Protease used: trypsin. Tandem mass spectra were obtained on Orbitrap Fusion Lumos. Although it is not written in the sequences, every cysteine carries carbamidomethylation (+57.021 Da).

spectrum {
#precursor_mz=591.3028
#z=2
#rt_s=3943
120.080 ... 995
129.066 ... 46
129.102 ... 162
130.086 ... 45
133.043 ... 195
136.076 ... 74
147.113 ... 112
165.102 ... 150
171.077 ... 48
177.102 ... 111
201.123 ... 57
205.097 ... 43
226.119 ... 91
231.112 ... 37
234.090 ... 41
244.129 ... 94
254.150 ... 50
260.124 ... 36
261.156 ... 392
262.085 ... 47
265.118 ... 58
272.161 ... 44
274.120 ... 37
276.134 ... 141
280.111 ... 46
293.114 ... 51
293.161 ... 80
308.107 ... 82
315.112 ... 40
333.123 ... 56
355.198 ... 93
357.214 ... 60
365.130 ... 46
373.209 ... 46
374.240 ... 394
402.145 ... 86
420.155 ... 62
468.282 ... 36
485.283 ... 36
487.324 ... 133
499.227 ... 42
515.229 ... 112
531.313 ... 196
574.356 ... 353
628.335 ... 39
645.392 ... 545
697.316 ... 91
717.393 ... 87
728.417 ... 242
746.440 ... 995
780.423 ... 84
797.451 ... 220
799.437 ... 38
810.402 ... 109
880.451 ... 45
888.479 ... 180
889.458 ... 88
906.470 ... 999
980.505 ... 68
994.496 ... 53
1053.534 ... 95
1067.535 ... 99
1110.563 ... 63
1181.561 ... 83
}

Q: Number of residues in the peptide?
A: Residue count: 11.

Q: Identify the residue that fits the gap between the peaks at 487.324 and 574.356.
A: Gap: 87.032 | Match: serine (S) | Residue mass: 87.032

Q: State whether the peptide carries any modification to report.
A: No, none to report.

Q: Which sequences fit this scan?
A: AGFCTASILNK (99%)

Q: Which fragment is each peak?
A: 120.08 = imm F; 129.07 = b2; 129.10 = y1-H2O; 130.09 = y1-NH3; 133.04 = imm C(cam); 147.11 = y1; 177.10 = internal-GF-CO; 201.12 = internal-SI; 205.10 = internal-GF; 234.09 = internal-CT-CO; 244.13 = y2-NH3; 254.15 = internal-ASI-H2O; 260.12 = internal-TAS; 261.16 = y2; 262.09 = internal-CT; 272.16 = internal-ASI; 276.13 = b3; 280.11 = internal-FC-CO; 308.11 = internal-FC; 315.11 = internal-CTA-H2O; 333.12 = internal-CTA; 357.21 = y3-NH3; 365.13 = internal-GFC; 373.21 = internal-TASI; 374.24 = y3; 420.16 = internal-CTAS; 487.32 = y4; 574.36 = y5; 645.39 = y6; 746.44 = y7; 906.47 = y8; 1053.53 = y9; 1110.56 = y10

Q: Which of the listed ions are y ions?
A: y1, y2, y3, y4, y5, y6, y7, y8, y9 and y10.

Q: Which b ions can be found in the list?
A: b2 and b3.

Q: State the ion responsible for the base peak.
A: At m/z 906.470 the ion is y8, which denotes the last 8 residues (CTASILNK), charge 1+.